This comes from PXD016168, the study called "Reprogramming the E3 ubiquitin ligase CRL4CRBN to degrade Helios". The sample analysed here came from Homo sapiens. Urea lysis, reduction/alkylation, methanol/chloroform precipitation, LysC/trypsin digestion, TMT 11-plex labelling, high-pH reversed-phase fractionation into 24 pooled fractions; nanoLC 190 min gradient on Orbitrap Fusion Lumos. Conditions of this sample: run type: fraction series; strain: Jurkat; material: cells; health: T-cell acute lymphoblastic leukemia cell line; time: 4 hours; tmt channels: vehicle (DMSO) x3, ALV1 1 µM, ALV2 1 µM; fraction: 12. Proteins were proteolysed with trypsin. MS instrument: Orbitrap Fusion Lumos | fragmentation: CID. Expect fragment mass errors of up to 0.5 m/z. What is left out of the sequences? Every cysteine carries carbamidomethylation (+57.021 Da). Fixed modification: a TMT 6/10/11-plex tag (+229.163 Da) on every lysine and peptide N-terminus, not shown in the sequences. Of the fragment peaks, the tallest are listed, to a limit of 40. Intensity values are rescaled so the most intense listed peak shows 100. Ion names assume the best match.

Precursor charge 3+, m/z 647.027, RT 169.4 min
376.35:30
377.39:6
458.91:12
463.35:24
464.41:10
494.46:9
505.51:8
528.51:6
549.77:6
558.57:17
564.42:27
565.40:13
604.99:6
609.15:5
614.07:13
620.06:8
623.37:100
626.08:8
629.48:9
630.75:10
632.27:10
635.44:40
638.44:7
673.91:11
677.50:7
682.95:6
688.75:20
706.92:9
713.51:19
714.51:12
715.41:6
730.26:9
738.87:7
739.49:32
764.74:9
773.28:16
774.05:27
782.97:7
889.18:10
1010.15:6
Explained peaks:
mz,ion
376.35,y1 +K
463.35,y2 +S
564.42,y3 +T
677.50,y4 +L
614.07,y9^2+
713.51,b4
558.57,b8^2+
632.27,b9^2+ +M(+15.99)
688.75,b10^2+ +L
738.87,b11^2+ +T
604.99,y9-H2O^2+
377.39,y1 13C
464.41,y2 13C
Best candidate: ELQLPSMSM(+15.99)LTSK - 70%; else ELQLPSM(+15.99)SMLTSK - 30%
The doubt is over which residue is modified.
Protein match: E3 ubiquitin-protein ligase HUWE1 (HUWE1, Q7Z6Z7)
Residues: 3704-3716
Precursor neutral mass: 1938.059 Da